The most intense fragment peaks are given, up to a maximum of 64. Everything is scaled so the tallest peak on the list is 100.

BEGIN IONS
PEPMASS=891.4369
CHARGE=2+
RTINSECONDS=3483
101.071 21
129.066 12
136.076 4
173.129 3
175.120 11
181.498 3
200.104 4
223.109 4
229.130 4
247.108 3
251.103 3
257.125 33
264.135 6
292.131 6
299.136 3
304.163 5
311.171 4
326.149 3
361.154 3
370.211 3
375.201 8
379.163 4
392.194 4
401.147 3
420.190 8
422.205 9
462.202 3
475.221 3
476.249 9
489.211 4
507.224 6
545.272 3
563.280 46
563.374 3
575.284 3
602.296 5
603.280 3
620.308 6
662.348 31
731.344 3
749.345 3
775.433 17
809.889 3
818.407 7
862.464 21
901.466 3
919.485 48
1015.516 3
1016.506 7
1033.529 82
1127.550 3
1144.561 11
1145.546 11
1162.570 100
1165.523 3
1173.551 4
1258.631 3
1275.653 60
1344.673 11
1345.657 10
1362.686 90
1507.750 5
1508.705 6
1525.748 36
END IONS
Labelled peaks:
y1 +R 175.120
y2 +E 304.163
y3 +A 375.201
y4 +T 476.249
y5 +S 563.280
y6 +V 662.348
y7 +I 775.433
y8 +S 862.464
y9 +G 919.485
y10 +N 1033.529
y11 +E 1162.570
y12 +L 1275.653
y13 +S 1362.686
y14 +Y 1525.748
b2 +GA 129.066
b3 +Q 257.125
b4 +Y 420.190
b5 +S 507.224
b6 +L 620.308
b7 +E 749.345
y5-H2O 545.272
y9-H2O 901.466
y10-H2O 1015.516
y10-NH3 1016.506
y11-H2O 1144.561
y11-NH3 1145.546
y12-NH3 1258.631
y13-H2O 1344.673
y13-NH3 1345.657
y14-H2O 1507.750
y15-H2O++ 818.407
b5-H2O 489.211
b6-H2O 602.296
b6-NH3 603.280
b7-H2O 731.344
a2 101.071
a3 229.130
a4 392.194
internal AQ 200.104
internal YS-CO 223.109
internal YS 251.103
internal QY-CO 264.135
internal QY 292.131
internal QYS-H2O 361.154
internal QYS 379.163
Imm-Y 136.076
Possible identities: {"GAQYSLENGSIVSTAER": "firm, 99%"}
Modified residues: none
Theoretical neutral mass: 1780.8592 Da
Error: +0.1 ppm
Explained intensity: 93%
Bonds covered: 15 of 16
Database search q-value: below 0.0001
From protein: Uncharacterized protein (TGME49_309600, A0A125YR84)
Taxon: Toxoplasma gondii
Order taken from the database: G1-A2

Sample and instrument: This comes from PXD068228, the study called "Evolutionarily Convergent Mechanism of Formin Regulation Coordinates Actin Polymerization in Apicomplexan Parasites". The specimen is from Toxoplasma gondii ME49. The sample: strain: ME49; extract: in-gel tryptic digest. Protease: trypsin. Which instrument? Orbitrap Eclipse.